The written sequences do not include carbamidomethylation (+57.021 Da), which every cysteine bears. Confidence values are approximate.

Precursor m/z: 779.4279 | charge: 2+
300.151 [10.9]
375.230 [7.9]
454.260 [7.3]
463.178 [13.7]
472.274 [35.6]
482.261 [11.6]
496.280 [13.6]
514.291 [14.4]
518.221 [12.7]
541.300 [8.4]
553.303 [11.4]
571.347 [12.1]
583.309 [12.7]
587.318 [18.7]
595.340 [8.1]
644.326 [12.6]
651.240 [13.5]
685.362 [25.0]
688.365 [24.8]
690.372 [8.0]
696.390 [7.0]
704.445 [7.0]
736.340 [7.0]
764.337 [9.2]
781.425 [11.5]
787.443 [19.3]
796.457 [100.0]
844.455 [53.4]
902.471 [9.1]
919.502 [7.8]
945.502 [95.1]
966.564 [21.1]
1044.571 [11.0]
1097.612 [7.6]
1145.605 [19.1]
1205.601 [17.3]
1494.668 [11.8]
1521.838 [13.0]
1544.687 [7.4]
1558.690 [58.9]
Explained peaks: y3 +SLR = 375.230; y5 +PD = 587.318; y6 +T = 688.365; y7 +V = 787.443; y8 +G = 844.455; y9 +T = 945.502; y10 +V = 1044.571; y11 +T = 1145.605; b3 +LGE = 300.151; b5 +LT = 514.291; y13-H2O²⁺ = 685.362; b5-H2O = 496.280; b6-H2O = 595.340; b7-H2O = 696.390
Plausible peptides:
1. LGELTVTGVTPDSLR 99%
Mods: none
Formula: C67H116N18O24
Calculated monoisotopic mass: 1556.8410 Da
Error: +0.2 ppm
Cleavages seen: 9 of 14
Measured neutral mass: 1556.841 Da

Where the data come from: In terms of species, the sample is from Mus musculus. Proteolytic enzyme: trypsin. Analysis was carried out on timsTOF Pro. Processing: isotope clusters collapsed and converted to charge 1; other peaks left as measured.